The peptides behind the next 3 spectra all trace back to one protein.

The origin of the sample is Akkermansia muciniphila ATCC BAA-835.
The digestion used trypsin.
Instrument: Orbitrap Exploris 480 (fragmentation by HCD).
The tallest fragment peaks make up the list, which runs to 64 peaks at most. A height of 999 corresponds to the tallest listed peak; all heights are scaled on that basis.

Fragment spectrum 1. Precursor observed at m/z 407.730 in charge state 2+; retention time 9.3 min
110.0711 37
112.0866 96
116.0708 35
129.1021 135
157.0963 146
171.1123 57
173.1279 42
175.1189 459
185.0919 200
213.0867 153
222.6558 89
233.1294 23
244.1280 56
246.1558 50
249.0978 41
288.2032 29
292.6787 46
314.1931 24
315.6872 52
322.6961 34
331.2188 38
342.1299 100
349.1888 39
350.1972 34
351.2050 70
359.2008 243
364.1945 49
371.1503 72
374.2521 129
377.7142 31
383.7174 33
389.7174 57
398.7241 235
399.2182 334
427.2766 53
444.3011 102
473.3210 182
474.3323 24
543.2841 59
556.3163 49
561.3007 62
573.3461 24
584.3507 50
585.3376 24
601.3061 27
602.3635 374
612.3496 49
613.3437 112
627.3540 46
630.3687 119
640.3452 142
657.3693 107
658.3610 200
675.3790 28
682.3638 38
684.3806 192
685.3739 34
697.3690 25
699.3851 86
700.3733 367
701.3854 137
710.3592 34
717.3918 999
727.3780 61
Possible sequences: {"PSGEIRR": "99%"}
Marked peaks: y(6) 717.3918 | y(1) 175.1189 | y(6)-NH3 700.3733 | precursor-NH3++ 399.2182 | y(6)++ 359.2008 | precursor-H2O++ 398.7241 | b(2) 185.0919 | a(2) 157.0963 | b(6) 640.3452 | y(5) 630.3687 | y(5)-NH3 613.3437 | y(3) 444.3011 | immonium R-NH3 112.0866 | y(6)-H2O 699.3851 | b(4) 371.1503 | y(3)-NH3 427.2766 | y(5)++ 315.6872 | y(4)-NH3 556.3163 | y(5)-H2O 612.3496 | y(2) 331.2188 | y(6)-H2O++ 350.1972 | y(2)-NH3 314.1931 | y(4) 573.3461

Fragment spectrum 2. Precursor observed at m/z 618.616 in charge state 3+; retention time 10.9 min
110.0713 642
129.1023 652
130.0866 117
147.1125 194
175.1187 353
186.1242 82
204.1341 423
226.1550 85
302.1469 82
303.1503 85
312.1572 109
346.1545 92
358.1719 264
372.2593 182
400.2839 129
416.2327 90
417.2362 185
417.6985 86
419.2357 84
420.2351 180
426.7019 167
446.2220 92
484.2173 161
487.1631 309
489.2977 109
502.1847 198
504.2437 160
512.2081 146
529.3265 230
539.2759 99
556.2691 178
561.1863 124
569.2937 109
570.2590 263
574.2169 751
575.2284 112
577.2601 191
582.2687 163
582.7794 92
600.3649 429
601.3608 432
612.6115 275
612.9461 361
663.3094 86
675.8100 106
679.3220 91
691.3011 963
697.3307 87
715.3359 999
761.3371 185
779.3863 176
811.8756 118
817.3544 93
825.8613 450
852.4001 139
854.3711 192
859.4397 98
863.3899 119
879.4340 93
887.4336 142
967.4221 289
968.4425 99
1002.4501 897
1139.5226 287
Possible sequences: {"RGMTMNPVDHPNGGGEGK": "99%"}
Marked peaks: y(8) 715.3359 | b(6) 691.3011 | b(9) 1002.4501 | y(1)-H2O 129.1023 | immonium H 110.0713 | b(16)++ 825.8613 | y(2) 204.1341 | precursor-NH3+++ 612.9461 | y(10) 967.4221 | b(10) 1139.5226 | precursor-H2O+++ 612.6115 | y(8)++ 358.1719 | b(10)++ 570.2590 | y(1) 147.1125 | b(17)++ 854.3711 | b(5) 577.2601 | b(15)++ 761.3371 | y(9)++ 426.7019 | y(12)++ 582.2687 | y(10)++ 484.2173 | y(6) 504.2437 | internal PNGGGE 512.2081 | b(8) 887.4336 | y(9) 852.4001 | y(1)-NH3 130.0866 | internal PVD 312.1572 | b(12)++ 675.8100 | b(16)-NH3++ 817.3544 | b(4) 446.2220 | b(6)++ 346.1545 | y(8)-H2O 697.3307 | y(9)-H2O++ 417.6985 | a(6) 663.3094 | y(2)-H2O 186.1242

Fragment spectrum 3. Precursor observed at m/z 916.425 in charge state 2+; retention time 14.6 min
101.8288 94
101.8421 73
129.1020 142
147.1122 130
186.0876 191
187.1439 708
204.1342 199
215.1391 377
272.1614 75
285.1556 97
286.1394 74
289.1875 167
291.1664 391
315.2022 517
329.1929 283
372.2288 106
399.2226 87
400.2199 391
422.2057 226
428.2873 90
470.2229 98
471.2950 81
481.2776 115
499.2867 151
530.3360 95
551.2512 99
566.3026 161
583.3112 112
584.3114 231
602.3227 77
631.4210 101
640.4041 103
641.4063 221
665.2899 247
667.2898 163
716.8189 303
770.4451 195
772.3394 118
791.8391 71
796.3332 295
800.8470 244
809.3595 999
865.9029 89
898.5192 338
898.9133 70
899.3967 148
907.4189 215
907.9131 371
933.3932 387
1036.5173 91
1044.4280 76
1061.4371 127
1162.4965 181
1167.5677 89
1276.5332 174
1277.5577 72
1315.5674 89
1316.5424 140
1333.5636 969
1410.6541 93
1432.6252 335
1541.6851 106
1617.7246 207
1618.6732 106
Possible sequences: {"TIGQVGNTQHMNEMSGK": "99%"}
Marked peaks: y(15)++ 809.3595 | y(12) 1333.5636 | a(2) 187.1439 | y(3) 291.1664 | b(4) 400.2199 | y(8) 933.3932 | b(2) 215.1391 | precursor-NH3++ 907.9131 | y(13) 1432.6252 | y(13)++ 716.8189 | y(7) 796.3332 | y(6) 665.2899 | y(15)-NH3++ 800.8470 | y(4) 422.2057 | precursor-H2O++ 907.4189 | y(15) 1617.7246 | y(2) 204.1342 | internal GQ 186.0876 | y(10) 1162.4965 | y(11) 1276.5332 | y(12)++ 667.2898 | b(5) 499.2867 | y(1)-H2O 129.1020 | y(12)-NH3 1316.5424 | y(1) 147.1122 | y(14)-NH3++ 772.3394 | b(5)-H2O 481.2776 | b(14) 1541.6851 | y(5) 551.2512 | internal GQV 285.1556 | b(13) 1410.6541 | b(10) 1036.5173 | y(16)++ 865.9029 | y(12)-H2O 1315.5674 | b(11) 1167.5677 | a(5) 471.2950 | y(9)-NH3 1044.4280 | b(3) 272.1614

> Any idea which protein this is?
Large ribosomal subunit protein uL2 (rplB, B2UMT7).

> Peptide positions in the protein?
PSGEIRR (177-183), TIGQVGNTQHMNEMSGK (191-207), RGMTMNPVDHPNGGGEGK (221-238).

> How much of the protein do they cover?
42 of its 278 residues (15%).